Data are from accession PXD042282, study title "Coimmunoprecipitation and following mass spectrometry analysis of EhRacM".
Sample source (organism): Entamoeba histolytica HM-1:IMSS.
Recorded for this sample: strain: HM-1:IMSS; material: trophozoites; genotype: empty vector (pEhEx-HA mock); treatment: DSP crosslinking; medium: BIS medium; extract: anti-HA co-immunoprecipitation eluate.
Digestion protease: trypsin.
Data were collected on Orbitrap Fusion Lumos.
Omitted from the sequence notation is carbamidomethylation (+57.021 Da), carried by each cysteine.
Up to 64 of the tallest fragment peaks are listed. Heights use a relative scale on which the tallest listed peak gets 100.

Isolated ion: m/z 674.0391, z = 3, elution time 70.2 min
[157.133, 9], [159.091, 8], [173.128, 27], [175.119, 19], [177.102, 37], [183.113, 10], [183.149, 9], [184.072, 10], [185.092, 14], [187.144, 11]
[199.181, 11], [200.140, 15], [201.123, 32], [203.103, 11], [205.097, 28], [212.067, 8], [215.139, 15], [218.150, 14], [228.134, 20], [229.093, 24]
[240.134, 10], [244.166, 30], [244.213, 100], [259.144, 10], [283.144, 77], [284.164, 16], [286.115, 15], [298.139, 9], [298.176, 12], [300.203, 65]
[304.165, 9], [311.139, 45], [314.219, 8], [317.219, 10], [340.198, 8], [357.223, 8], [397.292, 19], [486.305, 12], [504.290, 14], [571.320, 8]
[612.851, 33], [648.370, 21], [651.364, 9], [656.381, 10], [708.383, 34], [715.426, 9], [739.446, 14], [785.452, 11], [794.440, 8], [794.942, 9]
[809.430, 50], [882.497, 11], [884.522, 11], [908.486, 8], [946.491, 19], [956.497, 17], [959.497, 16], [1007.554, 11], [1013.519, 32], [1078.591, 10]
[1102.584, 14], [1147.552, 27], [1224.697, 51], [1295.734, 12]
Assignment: FYLTTVAPSTSITHALVAK, very likely
Modifications: none
Formula: C94H150N22O27
Calculated monoisotopic mass: 2019.1041 Da
Mass error: -4.3 ppm
Bond coverage: 6 of 18
Stretches of unproven order: F1-Y2, L3-V6, P8-I12, T13-L16, A18-K19
Annotated peaks: y2-H2O = 200.140, y2-NH3 = 201.123, y2 = 218.150, a2 = 283.144, b2 = 311.139, y3 = 317.219, y12²⁺ = 612.851, y13²⁺ = 648.370, y7 = 739.446, y12 = 1224.697, y13 = 1295.734